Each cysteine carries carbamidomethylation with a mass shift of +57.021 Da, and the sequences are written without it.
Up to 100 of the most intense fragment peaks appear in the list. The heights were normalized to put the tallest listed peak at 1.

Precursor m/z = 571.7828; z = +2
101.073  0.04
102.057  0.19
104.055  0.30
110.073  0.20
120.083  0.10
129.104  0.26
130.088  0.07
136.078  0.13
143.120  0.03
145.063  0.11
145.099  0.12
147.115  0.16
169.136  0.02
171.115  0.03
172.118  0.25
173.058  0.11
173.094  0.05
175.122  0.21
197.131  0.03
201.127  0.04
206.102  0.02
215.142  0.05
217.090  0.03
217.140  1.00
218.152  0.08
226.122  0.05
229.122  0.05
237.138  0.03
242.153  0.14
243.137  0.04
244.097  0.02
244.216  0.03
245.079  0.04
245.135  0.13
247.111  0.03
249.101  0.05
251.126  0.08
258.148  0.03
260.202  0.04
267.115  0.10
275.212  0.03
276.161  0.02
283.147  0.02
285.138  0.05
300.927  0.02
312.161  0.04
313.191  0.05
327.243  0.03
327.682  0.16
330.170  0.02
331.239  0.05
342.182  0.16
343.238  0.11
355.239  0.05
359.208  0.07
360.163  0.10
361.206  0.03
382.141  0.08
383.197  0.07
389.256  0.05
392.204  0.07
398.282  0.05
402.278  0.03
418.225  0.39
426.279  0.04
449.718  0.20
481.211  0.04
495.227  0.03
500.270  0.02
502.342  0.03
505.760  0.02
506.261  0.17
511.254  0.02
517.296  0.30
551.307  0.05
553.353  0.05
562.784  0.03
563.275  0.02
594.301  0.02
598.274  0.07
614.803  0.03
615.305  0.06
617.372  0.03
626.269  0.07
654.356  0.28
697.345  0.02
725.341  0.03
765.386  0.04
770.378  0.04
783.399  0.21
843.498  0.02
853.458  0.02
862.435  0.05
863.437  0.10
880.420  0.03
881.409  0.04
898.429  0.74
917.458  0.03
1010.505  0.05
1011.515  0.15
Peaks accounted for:
- 175.122: y1 +R
- 361.206: y2 +W
- 418.225: y3 +G
- 517.296: y4 +V
- 654.356: y5 +H
- 327.682: y5^2+
- 783.399: y6 +E
- 392.204: y6^2+
- 898.429: y7 +D
- 449.718: y7^2+
- 1011.515: y8 +I
- 506.261: y8^2+
- 245.135: b2 +MI
- 360.163: b3 +D
- 626.269: b5 +EH
- 725.341: b6 +V
- 500.270: y4-NH3
- 765.386: y6-H2O
- 383.197: y6-H2O^2+
- 880.420: y7-H2O
- 881.409: y7-NH3
- 217.140: a2
- 598.274: a5
- 697.345: a6
- 201.127: ID-CO internal
- 229.122: ID internal
- 237.138: HV internal
- 245.079: DE internal
- 382.141: DEH internal
- 481.211: DEHV internal
- 495.227: IDEH internal
- 102.057: imm. E
- 104.055: imm. M
- 110.073: imm. H
Sequence: MIDEHVGWR
Confidence: firm, 99%
Mods: none
Formula: C50H75N15O14S
Share of listed intensity explained: 59%
Backbone bonds with an ion: 8 of 8
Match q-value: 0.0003
Protein match: Tyrosine decarboxylase (tdc, A0AAW8R8H0)
Organism: Carnobacterium divergens
Residues the ladder does not order: none

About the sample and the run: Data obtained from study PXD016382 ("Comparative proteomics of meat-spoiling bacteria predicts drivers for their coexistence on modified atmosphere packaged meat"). The protein sample was treated with trypsin for digestion. Setup: Q Exactive HF-X, HCD.